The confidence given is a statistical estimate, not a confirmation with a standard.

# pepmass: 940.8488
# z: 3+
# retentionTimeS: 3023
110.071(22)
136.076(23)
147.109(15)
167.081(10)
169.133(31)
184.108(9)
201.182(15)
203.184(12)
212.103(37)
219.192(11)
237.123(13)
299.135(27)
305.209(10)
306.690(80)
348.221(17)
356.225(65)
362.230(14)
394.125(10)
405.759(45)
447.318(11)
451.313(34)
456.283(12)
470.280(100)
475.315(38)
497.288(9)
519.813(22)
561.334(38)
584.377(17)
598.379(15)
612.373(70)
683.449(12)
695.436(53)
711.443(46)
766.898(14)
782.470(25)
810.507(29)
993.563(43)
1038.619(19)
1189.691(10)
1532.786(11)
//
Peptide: (itraq8)-GLHVVEVTYDDVPVPNSPFK(itraq8) (firm, 99%)
PTMs: an iTRAQ 8-plex tag on the N-terminus and an iTRAQ 8-plex tag on K20
Chemical formula: C116[13C]14H202N30[15N]2O37
Error: -2.6 ppm
Share of listed intensity explained: 89%
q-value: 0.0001
From protein: Filamin B (FLNB, A0A452ETD8)
Protein's organism: Capra hircus
Identified fragments: 110.071 (immonium H) | 136.076 (immonium Y) | 184.108 (internal PN-CO) | 212.103 (internal PN) | 299.135 (internal PNS) | 305.209 (tag ion) | 306.690 (b3^2+) | 348.221 (y3^2+) | 356.225 (b4^2+) | 362.230 (b1) | 394.125 (internal YDD) | 405.759 (b5^2+) | 447.318 (a2) | 451.313 (y1) | 470.280 (b6^2+) | 475.315 (b2) | 497.288 (y6^2+) | 519.813 (b7^2+) | 561.334 (b8-H2O^2+) | 584.377 (a3) | 598.379 (y2) | 612.373 (b3) | 683.449 (a4) | 695.436 (y3) | 711.443 (b4) | 766.898 (b11^2+) | 782.470 (y4) | 810.507 (b5) | 993.563 (y6) | 1038.619 (b7) | 1189.691 (y8) | 1532.786 (b11)

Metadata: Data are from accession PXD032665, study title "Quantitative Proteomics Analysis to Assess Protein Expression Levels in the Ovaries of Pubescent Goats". The biological material was derived from Capra hircus. The sample: strain: Anhui white goat; material: ovary; itraq mix: prepubertal and pubertal ovaries. The sample was digested using trypsin. Instrument of acquisition: Q Exactive HF.